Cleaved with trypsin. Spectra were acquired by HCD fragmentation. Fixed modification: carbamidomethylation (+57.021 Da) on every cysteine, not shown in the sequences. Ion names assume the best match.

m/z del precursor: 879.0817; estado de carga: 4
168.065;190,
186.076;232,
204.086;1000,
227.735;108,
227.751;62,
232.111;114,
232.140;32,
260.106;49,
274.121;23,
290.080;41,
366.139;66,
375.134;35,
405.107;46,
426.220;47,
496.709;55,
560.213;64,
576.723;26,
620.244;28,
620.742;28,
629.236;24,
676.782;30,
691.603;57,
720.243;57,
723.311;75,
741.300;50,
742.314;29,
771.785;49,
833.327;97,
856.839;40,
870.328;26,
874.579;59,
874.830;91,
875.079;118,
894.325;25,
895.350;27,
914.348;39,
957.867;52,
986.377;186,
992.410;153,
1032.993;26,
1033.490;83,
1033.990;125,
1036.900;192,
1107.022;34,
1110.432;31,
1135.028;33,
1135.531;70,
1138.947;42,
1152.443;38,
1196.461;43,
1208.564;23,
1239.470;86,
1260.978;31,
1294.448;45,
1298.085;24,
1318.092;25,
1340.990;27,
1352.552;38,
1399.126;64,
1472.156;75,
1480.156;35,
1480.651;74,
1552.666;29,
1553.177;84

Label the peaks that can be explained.
232.111: a2
232.140: y2
260.106: b2
274.121: int CI
290.080: int CE
375.134: b3
405.107: int CED
426.220: y4
496.709: y9²⁺
560.213: b5
576.723: y10²⁺
620.244: y11²⁺
620.742: y11²⁺ 13C
676.782: y12²⁺
691.603: y19³⁺
720.243: b6
723.311: y6
741.300: y13²⁺
833.327: b7
856.839: y15²⁺
874.579: p-H2O⁴⁺
874.830: p-NH3⁴⁺
875.079: p-NH3⁴⁺ 13C
894.325: y24³⁺
895.350: y8
914.348: y16²⁺
957.867: y17²⁺
986.377: y18²⁺
992.410: y9
1036.900: y19²⁺
1110.432: y20²⁺
1138.947: y21²⁺
1152.443: y10
1196.461: y22²⁺
1239.470: y11
1260.978: y23²⁺
1294.448: b11
1340.990: y24²⁺
1352.552: y12

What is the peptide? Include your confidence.
CVDGQCICEDGFTGSDCAELSCPGDCHGHGR, probability 99%

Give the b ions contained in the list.
b2, b3, b5, b6, b7 and b11.